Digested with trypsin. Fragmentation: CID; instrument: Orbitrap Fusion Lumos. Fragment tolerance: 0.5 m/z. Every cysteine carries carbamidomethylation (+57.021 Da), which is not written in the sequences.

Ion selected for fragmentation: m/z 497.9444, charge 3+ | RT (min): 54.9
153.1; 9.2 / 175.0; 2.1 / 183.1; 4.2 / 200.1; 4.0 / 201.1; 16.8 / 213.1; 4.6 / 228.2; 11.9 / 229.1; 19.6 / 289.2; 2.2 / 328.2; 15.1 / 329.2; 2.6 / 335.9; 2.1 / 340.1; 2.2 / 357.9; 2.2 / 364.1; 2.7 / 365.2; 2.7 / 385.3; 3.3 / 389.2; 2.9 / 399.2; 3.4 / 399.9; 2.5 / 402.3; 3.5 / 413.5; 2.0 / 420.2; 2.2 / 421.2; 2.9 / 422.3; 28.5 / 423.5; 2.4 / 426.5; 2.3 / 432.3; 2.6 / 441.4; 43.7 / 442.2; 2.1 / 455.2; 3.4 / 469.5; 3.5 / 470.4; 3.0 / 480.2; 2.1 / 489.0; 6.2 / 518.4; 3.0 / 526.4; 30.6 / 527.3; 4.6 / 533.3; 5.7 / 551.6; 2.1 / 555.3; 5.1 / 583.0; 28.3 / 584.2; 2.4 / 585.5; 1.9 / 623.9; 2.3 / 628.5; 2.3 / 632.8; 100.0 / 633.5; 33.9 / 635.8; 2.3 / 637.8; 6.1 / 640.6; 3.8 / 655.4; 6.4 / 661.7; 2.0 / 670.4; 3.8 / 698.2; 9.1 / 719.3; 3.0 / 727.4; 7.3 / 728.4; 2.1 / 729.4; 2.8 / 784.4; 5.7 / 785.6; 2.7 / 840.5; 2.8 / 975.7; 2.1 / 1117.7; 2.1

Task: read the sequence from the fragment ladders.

The 3+ precursor ion, m/z 497.9444, has neutral mass 1490.811 Da.

y ladder, starting at 19.018 for water plus a proton, read from the C-terminus:
y(n) 289.2: +270.2 = a gap (could be N + R, in either order)
y(n) 420.2: +131.0 = M
y(n) 533.3: +113.1 = L/I
y(n) 670.4: +137.1 = H
y(n) 727.4: +57.0 = G
y(n) 840.5: +113.1 = L/I
How far from the last y ion to MH+? 651.3 = an unresolved gap

b ions in order from the N-terminus, measured from a proton (1.007):
b2 229.1: +228.1 = a gap (could be D + L/I, or E + V, or M + P, or N + N, in either order)
b3 328.2: +99.1 = V
b4 441.4: +113.2 = L/I
b(n) 555.3: +113.9 = a mass that would fit N, or G + G

Joining the ladders at b 555.3 and y 840.5: 97.0 = P

From these steps alone: {228.1}VL{113.9}PLGHLM{270.2}. L is written for L/I.

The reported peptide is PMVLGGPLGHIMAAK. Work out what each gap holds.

PM weighs 228.093, for the gap of 228.1.
GG weighs 114.043, for the gap of 113.9.
AAK weighs 270.169, for the gap of 270.2.
The whole peptide comes to 1490.810 Da, against 1490.811 measured.

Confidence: 99%
Ion assignments:
| m/z | ion |
|---|---|
| 200.1 | y2-H2O |
| 201.1 | a2 or y2-NH3 |
| 229.1 | b2 |
| 289.2 | y3 |
| 328.2 | b3 |
| 420.2 | y4 |
| 422.3 | y13(3+) |
| 441.4 | b4 |
| 469.5 | y9(2+) |
| 526.4 | y11(2+) |
| 533.3 | y5 |
| 555.3 | b6 |
| 583.0 | y12(2+) |
| 632.8 | y13(2+) |
| 670.4 | y6 |
| 698.2 | y14(2+) |
| 727.4 | y7 |
| 728.4 | y7 M+1 |
| 840.5 | y8 |